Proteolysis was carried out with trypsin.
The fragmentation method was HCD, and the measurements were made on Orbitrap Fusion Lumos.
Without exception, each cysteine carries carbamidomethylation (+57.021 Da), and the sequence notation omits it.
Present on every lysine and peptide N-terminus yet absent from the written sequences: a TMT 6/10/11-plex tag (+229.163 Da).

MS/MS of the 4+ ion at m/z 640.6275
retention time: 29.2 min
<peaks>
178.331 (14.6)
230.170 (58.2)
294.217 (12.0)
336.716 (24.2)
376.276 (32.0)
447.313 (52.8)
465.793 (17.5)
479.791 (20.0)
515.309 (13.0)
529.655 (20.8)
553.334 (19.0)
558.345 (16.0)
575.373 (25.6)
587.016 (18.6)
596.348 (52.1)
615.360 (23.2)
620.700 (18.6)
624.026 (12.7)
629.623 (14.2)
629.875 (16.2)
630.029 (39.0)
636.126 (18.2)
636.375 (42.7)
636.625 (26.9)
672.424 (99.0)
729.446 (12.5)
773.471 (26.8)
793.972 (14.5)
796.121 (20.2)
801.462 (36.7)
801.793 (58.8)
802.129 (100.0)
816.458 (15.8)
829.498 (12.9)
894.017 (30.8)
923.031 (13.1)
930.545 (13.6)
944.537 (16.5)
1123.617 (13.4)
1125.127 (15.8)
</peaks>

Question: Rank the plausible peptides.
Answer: KQNEAAKEAETPQAK
How sure: firm, 99%
Other possibilities: none close

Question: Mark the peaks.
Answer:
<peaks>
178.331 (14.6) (unassigned)
230.170 (58.2) (tag ion)
294.217 (12.0) (b1²⁺)
336.716 (24.2) (y4²⁺)
376.276 (32.0) (y1)
447.313 (52.8) (y2)
465.793 (17.5) (unassigned)
479.791 (20.0) (b4²⁺)
515.309 (13.0) (b5²⁺)
529.655 (20.8) (b8³⁺)
553.334 (19.0) (b9³⁺)
558.345 (16.0) (y3-NH3)
575.373 (25.6) (y3)
587.016 (18.6) (unassigned)
596.348 (52.1) (b10³⁺)
615.360 (23.2) (unassigned)
620.700 (18.6) (unassigned)
624.026 (12.7) (unassigned)
629.623 (14.2) (unassigned)
629.875 (16.2) (unassigned)
630.029 (39.0) (b11³⁺)
636.126 (18.2) (prec-H2O⁴⁺)
636.375 (42.7) (prec-NH3⁴⁺)
636.625 (26.9) (prec-NH3⁴⁺ iso1)
672.424 (99.0) (y4)
729.446 (12.5) (unassigned)
773.471 (26.8) (y5)
793.972 (14.5) (b8²⁺)
796.121 (20.2) (unassigned)
801.462 (36.7) (y11²⁺)
801.793 (58.8) (unassigned)
802.129 (100.0) (unassigned)
816.458 (15.8) (unassigned)
829.498 (12.9) (b9²⁺)
894.017 (30.8) (b10²⁺)
923.031 (13.1) (unassigned)
930.545 (13.6) (unassigned)
944.537 (16.5) (b11²⁺)
1123.617 (13.4) (unassigned)
1125.127 (15.8) (unassigned)
</peaks>

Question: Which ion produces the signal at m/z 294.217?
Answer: m/z 294.217 is b1²⁺: the first residue (K), charge 2+.

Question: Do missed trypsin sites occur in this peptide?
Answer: Yes; the enzyme missed 2, after K1 and K7.